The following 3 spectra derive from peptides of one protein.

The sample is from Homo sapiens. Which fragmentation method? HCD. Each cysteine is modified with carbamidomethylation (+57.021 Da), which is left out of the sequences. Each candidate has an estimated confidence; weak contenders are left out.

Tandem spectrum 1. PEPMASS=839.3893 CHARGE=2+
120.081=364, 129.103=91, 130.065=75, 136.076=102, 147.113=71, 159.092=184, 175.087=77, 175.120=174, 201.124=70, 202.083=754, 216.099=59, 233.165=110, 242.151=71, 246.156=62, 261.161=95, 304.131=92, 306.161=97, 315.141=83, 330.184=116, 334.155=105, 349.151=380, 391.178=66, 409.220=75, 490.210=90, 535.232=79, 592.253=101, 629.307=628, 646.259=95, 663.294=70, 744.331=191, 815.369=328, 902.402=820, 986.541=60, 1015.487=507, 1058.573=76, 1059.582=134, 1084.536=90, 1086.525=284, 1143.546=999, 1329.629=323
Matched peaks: {"1143.546": "y11", "902.402": "y8", "202.083": "b2", "629.307": "y5", "1015.487": "y9", "349.151": "b3", "120.081": "immonium F", "815.369": "y7", "1329.629": "y12", "1086.525": "y10", "744.331": "y6", "159.092": "immonium W", "175.120": "y1", "334.155": "FW internal", "136.076": "immonium Y", "592.253": "b5", "306.161": "FW-28 internal", "646.259": "b6-17", "535.232": "b4", "409.220": "y3", "242.151": "GAL internal", "201.124": "LS internal", "663.294": "b6", "391.178": "FWG internal", "246.156": "y2"}
ID: SNFWGALSADGYYAR (99%)

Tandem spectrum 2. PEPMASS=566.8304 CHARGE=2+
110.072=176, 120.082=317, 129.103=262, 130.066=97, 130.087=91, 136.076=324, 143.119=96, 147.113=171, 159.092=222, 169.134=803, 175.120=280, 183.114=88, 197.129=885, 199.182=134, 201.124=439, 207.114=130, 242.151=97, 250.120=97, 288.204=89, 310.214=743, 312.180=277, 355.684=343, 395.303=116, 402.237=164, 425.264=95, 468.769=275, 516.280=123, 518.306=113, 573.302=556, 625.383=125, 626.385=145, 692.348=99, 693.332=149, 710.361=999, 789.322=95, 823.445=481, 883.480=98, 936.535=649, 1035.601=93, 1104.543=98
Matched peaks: {"710.361": "y7", "197.129": "b2", "169.134": "a2", "310.214": "b3", "936.535": "y9", "573.302": "y6", "823.445": "y8", "355.684": "y7(2+)", "468.769": "y9(2+)", "129.103": "y1-18", "110.072": "immonium H", "147.113": "y1", "402.237": "y4", "693.332": "y7-17", "516.280": "y5", "518.306": "y10(2+)", "692.348": "y7-18", "1035.601": "y10", "130.087": "y1-17"}
ID: PVLIHGNGPTK (99%)

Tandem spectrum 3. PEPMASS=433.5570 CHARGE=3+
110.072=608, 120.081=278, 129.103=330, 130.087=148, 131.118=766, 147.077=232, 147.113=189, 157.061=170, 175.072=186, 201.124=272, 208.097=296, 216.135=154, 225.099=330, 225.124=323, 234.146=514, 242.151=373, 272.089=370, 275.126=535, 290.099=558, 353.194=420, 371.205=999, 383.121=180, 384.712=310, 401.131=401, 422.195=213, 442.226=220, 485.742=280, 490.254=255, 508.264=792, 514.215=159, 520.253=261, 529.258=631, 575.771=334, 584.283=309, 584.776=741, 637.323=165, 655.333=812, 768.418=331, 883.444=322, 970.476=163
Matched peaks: {"371.205": "y3", "655.333": "y5", "508.264": "y4", "584.776": "y10-17(2+)", "529.258": "y9(2+)", "110.072": "immonium H", "290.099": "SSD internal", "275.126": "HH internal", "234.146": "y2", "353.194": "y3-18", "242.151": "b2", "272.089": "SSD-18 internal", "768.418": "y6", "129.103": "y1-18", "225.099": "HS internal", "225.124": "b2-17", "883.444": "y7", "384.712": "y6(2+)", "584.283": "y10-18(2+)", "485.742": "y8(2+)", "120.081": "immonium F", "520.253": "y9-18(2+)", "490.254": "y4-18", "147.077": "SS-28 internal", "442.226": "y7(2+)", "422.195": "FHH internal", "147.113": "y1", "175.072": "SS internal", "157.061": "SS-18 internal", "637.323": "y5-18", "970.476": "y8", "514.215": "b5-17", "216.135": "y2-18", "130.087": "y1-17"}
ID: LQSSDLFHHSK (99%)

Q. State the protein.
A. Procollagen-lysine,2-oxoglutarate 5-dioxygenase 1 (PLOD1, Q02809).

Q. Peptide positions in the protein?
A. PVLIHGNGPTK (237-247), SNFWGALSADGYYAR (416-430), LQSSDLFHHSK (466-476).

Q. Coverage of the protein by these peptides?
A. In residues: 37 of 727, or 5%.